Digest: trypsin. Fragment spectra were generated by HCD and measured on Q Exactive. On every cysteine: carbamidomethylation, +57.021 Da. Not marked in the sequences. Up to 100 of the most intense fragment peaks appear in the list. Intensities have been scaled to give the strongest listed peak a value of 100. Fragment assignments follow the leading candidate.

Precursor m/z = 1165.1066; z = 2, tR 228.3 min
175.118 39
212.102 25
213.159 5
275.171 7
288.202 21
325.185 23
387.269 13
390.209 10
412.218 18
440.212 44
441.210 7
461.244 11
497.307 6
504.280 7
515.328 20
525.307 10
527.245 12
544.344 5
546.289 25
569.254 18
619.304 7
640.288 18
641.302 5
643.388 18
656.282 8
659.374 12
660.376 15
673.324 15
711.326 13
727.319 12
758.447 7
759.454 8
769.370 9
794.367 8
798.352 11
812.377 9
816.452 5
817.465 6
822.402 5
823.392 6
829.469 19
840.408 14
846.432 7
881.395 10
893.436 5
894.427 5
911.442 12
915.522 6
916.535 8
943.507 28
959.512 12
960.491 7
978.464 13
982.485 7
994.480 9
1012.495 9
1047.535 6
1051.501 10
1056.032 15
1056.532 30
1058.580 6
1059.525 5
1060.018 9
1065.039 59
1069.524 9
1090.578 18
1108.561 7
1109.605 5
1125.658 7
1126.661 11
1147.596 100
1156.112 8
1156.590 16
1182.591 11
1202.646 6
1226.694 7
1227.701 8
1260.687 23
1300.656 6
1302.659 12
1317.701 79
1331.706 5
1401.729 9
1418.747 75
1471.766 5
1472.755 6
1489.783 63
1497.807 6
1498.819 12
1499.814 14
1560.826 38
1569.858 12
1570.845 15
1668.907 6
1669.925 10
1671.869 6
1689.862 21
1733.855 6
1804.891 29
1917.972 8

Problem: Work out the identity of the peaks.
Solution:
ion	m/z
y1 +R	175.118
y2 +L	288.202
y3 +V	387.269
y4 +Q	515.328
y5 +Q	643.388
y6 +W	829.469
y7 +N	943.507
y8 +F	1090.578
y9 +G	1147.596
y10 +L	1260.687
y11 +G	1317.701
y12 +T	1418.747
y13 +A	1489.783
y14 +A	1560.826
y15 +E	1689.862
y16 +D	1804.891
y17 +L	1917.972
y19^2 +PN	1065.039
y20^2 +S	1108.561
b4	412.218
b5 +L	525.307
b7 +DE	769.370
b8 +A	840.408
b9 +A	911.442
b10 +T	1012.495
b12 +GL	1182.591
y12-NH3	1401.729
y13-H2O	1471.766
y13-NH3	1472.755
y15-H2O	1671.869
y19-H2O^2	1056.032
y19-NH3^2	1056.532
b8-H2O	822.402
b9-H2O	893.436
b9-NH3	894.427
b10-H2O	994.480
b11-H2O	1051.501
a5	497.307
prec-NH3^2	1156.590
PN internal	212.102
VL internal	213.159
PNL internal	325.185
PNLD internal	440.212
PNLDE internal	569.254
PNLDEA internal	640.288

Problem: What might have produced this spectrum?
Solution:
1. ISPNLDEAATGLGFNWQQVLR, 90%